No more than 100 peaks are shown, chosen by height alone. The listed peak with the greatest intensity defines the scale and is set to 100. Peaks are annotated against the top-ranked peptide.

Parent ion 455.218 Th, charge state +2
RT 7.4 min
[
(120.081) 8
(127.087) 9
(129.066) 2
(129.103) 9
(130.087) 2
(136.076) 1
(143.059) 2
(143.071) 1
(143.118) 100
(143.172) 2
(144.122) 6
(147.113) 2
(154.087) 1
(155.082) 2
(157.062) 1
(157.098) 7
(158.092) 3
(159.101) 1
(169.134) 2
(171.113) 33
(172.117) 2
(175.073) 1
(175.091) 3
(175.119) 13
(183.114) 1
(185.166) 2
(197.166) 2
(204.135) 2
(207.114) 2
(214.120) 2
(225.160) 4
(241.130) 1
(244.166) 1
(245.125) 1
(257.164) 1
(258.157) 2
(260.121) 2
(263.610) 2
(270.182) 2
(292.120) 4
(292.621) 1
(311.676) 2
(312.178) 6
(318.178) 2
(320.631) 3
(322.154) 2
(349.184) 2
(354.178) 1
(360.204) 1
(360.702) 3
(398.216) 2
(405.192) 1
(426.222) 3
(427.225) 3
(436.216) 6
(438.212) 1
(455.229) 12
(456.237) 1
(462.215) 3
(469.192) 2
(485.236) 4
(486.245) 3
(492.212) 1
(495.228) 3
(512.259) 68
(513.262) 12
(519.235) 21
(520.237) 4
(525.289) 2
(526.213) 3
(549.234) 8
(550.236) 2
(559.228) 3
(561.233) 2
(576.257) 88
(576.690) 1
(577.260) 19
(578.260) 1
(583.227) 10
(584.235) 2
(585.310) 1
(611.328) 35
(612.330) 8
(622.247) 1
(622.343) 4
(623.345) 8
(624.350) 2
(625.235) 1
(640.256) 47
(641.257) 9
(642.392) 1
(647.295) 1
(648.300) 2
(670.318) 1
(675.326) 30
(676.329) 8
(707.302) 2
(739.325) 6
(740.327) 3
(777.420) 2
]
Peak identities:
ion	m/z
y1 +R	175.119
y2 +M[+15.9949]	322.154
y3 +M[+15.9949]	469.192
y4 +G	526.213
y4++	263.610
y5++ +G	292.120
y6 +G	640.256
y6++	320.631
y7 +V	739.325
b2 +GI	171.113
b3 +V	270.182
y1-NH3	158.092
y2-CH4SO	258.157
y3-CH4SO	405.192
y4-CH4SO	462.215
y5-CH4SO	519.235
y5-CH4SO++	260.121
y6-CH4SO	576.257
y7-CH4SO	675.326
a2	143.118
internal-VGG	214.120
a2 13C	144.122
b2 13C	172.117
y5++ 13C	292.621
y5-CH4SO 13C	520.237
y6-CH4SO 13C	577.260
y6-CH4SO 13C2	578.260
y6 13C	641.257
y7-CH4SO 13C	676.329
y7 13C	740.327
Best candidate: GIVGGGM[+15.9949]M[+15.9949]R (prob. 99%)
Modifications: oxidation on M7 and oxidation on M8 | Calculated monoisotopic mass: 908.4208 Da | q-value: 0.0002 | From protein: Ras GTPase-activating protein-binding protein 2 (G3BP2, Q9UN86)

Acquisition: The sample was sourced from Homo sapiens. The sample: strain: HEK293T; material: cells; genotype: Flag-YAP with HA-TAK1 kinase-dead overexpression; extract: anti-Flag immunoprecipitate (YAP). The proteins underwent trypsin digestion. Setup: LTQ Orbitrap Elite, HCD.